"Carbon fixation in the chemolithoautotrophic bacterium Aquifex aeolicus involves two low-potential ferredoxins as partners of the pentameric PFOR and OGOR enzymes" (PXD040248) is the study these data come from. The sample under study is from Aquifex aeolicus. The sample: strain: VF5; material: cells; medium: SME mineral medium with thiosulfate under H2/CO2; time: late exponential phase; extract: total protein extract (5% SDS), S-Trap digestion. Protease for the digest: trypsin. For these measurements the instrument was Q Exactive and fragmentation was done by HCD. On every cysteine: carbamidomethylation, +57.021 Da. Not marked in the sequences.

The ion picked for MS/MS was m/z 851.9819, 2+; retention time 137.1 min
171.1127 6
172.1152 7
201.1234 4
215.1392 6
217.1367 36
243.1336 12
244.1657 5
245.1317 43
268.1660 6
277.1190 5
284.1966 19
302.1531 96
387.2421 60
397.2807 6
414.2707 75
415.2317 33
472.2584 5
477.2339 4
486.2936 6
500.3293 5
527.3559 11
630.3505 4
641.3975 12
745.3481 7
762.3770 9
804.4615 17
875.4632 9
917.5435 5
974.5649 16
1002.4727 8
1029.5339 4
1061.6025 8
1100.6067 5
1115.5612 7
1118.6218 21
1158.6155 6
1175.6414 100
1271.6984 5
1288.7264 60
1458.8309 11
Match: MLGIIGGSGLYNLPGIK 0.99
Formula: C78H131N19O21S; Monoisotopic mass: 1701.9488 Da; Precursor error: +0.3 ppm; Intensity explained: 72%; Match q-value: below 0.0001; Source protein: Probable 6-oxopurine nucleoside phosphorylase (aq_568, O66839); Residues: 1-17; Organism: Aquifex aeolicus; Neutral mass: 1701.949 Da; Order taken from the database: M1-L2, P14-K17
Peak assignments: 1175.64 = y12 | 302.15 = b3 | 414.27 = y4 | 1288.73 = y13 | 245.13 = b2 | 217.14 = a2 | 1118.62 = y11 | 284.20 = int. LGI | 804.46 = y7 | 974.56 = y9 | 641.40 = y6 | 527.36 = y5 | 1458.83 = y15 | 1061.60 = y10 | 397.28 = int. LGII | 171.11 = int. LG | 268.17 = int. LPG | 1100.61 = y11-H2O | 917.54 = y8
Likely also present: SLFEILSNAEDPIEK, charge 2, m/z 852.94; its peaks: 201.12 = b2 | 477.23 = b4 | 486.29 = y4 | 1002.47 = y9 | 1115.56 = y10